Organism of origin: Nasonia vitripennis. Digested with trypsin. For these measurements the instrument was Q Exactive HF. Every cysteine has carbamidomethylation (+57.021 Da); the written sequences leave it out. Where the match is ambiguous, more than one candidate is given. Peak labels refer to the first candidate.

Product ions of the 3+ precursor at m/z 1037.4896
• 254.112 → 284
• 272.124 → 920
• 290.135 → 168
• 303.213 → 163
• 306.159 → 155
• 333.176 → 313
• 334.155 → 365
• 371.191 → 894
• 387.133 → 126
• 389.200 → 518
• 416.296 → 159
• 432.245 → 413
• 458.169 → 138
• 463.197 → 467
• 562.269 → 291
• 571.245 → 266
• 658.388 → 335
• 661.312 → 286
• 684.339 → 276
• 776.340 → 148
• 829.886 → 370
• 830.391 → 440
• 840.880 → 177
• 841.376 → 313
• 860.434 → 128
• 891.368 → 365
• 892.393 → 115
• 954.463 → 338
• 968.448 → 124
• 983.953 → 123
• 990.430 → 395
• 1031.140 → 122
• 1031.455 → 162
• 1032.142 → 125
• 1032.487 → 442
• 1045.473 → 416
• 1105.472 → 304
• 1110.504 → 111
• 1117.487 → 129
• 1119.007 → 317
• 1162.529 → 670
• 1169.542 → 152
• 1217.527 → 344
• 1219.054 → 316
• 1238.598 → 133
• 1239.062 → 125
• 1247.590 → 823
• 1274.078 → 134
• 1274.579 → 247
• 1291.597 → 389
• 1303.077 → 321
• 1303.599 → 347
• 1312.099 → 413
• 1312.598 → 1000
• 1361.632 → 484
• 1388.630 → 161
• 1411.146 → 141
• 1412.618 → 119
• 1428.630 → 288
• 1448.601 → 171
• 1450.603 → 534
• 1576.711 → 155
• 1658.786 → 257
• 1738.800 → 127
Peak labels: 272.124 [b3-18] | 290.135 [b3] | 333.176 [y3] | 371.191 [b4-18] | 389.200 [b4] | 432.245 [y4] | 661.312 [y6] | 776.340 [y7] | 891.368 [y8] | 990.430 [y9] | 1045.473 [y20^2] | 1105.472 [y10] | 1110.504 [y21-17^2] | 1119.007 [y21^2] | 1162.529 [y22^2] | 1219.054 [y23^2] | 1238.598 [y24-18^2] | 1239.062 [y24-17^2] | 1247.590 [y24^2] | 1274.078 [b25-17^2] | 1274.579 [b25-17^2+i] | 1303.077 [y25-18^2] | 1303.599 [y25-17^2] | 1312.099 [y25^2] | 1312.598 [y25^2+i] | 1361.632 [y26^2] | 1411.146 [y27^2] | 1448.601 [y13] | 1576.711 [y14]
Top candidate: STTVVEGLSFGQSAGLKDDLDVDDNDVGEK
ID confidence: 99%
Elemental formula: C130H208N34O54
Precursor mass error: -3.4 ppm
Intensity explained: 57%
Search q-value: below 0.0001
Protein: Cytochrome P450 (100120501, A0A7M6UVW5)
Protein positions: 297-326
Protein's organism: Nasonia vitripennis
Neutral mass: 3109.447 Da